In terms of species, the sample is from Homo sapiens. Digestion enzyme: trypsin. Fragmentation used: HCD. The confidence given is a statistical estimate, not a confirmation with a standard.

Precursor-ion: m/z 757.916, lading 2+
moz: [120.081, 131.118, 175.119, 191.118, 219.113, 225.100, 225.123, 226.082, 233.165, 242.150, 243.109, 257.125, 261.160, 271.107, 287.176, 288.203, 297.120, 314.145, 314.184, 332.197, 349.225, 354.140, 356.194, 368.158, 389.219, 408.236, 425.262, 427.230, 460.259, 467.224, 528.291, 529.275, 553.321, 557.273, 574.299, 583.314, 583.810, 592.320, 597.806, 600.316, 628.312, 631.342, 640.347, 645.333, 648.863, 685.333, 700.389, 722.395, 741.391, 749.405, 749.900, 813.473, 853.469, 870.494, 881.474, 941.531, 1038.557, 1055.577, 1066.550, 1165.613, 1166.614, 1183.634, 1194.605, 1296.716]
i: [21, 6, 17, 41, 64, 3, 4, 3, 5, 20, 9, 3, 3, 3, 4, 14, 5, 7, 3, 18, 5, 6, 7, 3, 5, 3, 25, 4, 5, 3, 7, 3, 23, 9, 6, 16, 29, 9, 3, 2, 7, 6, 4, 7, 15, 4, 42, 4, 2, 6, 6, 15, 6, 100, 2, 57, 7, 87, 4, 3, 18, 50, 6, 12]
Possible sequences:
1. AFIQNAGLFQHLR (prob. 0.99)
Modified residues: none
Molecular formula: C70H107N21O17
Monoisotopic mass: 1513.8154 Da
Bond coverage: 12 of 12
Protein match: Zinc finger and SCAN domain-containing protein 31 (ZSCAN31, Q96LW9)
Residues: 359-371
Species: Homo sapiens
Neutral mass: 1513.817 Da
Matched peaks: 175.119 y1, 288.203 y2, 425.262 y3, 553.321 y4, 700.389 y5, 813.473 y6, 870.494 y7, 941.531 y8, 1055.577 y9, 528.291 y9 2+, 1183.634 y10, 592.320 y10 2+, 1296.716 y11, 648.863 y11 2+, 722.395 y12 2+, 219.113 b2, 332.197 b3, 460.259 b4, 574.299 b5, 645.333 b6, 408.236 y3-NH3, 853.469 y7-NH3, 1038.557 y9-NH3, 1166.614 y10-NH3, 583.810 y10-NH3 2+, 640.347 y11-NH3 2+, 314.184 b3-H2O, 557.273 b5-NH3, 628.312 b6-NH3, 685.333 b7-NH3, 191.118 a2, 749.405 p-NH3 2+, 233.165 internal-FI-CO, 242.150 internal-IQ, 243.109 internal-QN, 261.160 internal-FI, 314.145 internal-QNA, 356.194 internal-IQN, 389.219 internal-FIQ, 427.230 internal-IQNA, 120.081 imm F, 749.900 p-NH3 2+ 13C